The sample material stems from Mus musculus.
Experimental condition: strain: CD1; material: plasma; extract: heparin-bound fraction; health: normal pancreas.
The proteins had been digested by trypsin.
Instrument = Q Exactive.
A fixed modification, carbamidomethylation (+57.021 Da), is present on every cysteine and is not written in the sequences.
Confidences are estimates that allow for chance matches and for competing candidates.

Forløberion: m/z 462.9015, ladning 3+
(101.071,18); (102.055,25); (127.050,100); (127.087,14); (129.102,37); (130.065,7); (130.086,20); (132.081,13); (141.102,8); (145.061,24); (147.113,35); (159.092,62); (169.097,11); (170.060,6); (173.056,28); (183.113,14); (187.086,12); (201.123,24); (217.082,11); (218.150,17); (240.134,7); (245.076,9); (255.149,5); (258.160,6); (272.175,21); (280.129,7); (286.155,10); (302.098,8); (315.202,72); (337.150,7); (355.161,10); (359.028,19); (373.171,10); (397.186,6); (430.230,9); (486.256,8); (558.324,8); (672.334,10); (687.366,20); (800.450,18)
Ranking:
* GDEVWIEKDPAK: 99%
Formula: C62H95N15O21
Monoisotopic mass: 1385.6827 Da
Bonds covered: 9 of 11
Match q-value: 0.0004
Protein match: Complement C1q subcomponent subunit A (C1qa, P98086)
Neutral mass: 1385.683 Da
Order taken from the database: G1-D2, V4-W5
Annotation: 102.055 [Imm-E] | 129.102 [y1-H2O] | 130.086 [y1-NH3] | 141.102 [int PA-CO] | 145.061 [a2] | 147.113 [y1] | 159.092 [Imm-W] | 169.097 [int PA] | 173.056 [b2] | 201.123 [y2-NH3] | 217.082 [int DE-CO] | 218.150 [y2] | 245.076 [int DE] | 258.160 [int VW-CO] | 286.155 [int VW] | 302.098 [b3] | 315.202 [y3] | 355.161 [int EKD-H2O] | 373.171 [int EKD] | 430.230 [y4] | 486.256 [int IEKD] | 558.324 [y5] | 687.366 [y6] | 800.450 [y7]